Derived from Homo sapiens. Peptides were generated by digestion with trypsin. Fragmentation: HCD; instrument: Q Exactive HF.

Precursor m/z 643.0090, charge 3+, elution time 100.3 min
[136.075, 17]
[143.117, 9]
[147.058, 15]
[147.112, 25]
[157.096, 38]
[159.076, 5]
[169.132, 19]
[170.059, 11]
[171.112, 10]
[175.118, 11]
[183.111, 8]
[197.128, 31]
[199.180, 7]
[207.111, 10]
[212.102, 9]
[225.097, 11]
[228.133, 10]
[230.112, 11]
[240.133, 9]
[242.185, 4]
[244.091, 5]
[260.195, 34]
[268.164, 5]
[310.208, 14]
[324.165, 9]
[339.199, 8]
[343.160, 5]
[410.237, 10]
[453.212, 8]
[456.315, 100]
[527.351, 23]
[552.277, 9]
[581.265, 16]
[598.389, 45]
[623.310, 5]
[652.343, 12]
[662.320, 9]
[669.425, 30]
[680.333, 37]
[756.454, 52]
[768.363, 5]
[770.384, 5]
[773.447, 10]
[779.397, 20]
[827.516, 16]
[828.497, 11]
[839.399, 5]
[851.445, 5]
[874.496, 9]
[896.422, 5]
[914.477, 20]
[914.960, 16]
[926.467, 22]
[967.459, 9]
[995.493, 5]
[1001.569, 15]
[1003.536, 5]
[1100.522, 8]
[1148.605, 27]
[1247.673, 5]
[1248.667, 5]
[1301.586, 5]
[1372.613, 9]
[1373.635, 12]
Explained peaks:
147.112	y1
157.096	b2
159.076	AS internal
169.132	PV-CO internal
197.128	PV internal
212.102	ASA-H2O internal
225.097	SH internal
228.133	b3
230.112	ASA internal
240.133	AAP internal
242.185	y2-H2O
244.091	GAD internal
260.195	y2
268.164	APV internal
310.208	PVI internal
324.165	SHV internal
339.199	AAPV internal
343.160	b4
456.315	y4
527.351	y5
598.389	y6
662.320	b7-H2O
669.425	y7
680.333	b7
756.454	y8
779.397	b8
914.477	y18 2+
926.467	b9
1100.522	b10
1148.605	y11
1247.673	y12
1248.667	y12 M+1
Proposed peptide: VGADLSHVFC[+71.0371]ASAAAPVIK
Estimated confidence: 99%
Competing matches: n/a
PTMs: propionamide on C10 | Theoretical neutral mass: 1926.0033 Da | Error: +1.0 ppm | Cleavages seen: 15 of 18 | Neutral mass: 1926.005 Da | Order taken from the database: L5-H7, P16-V17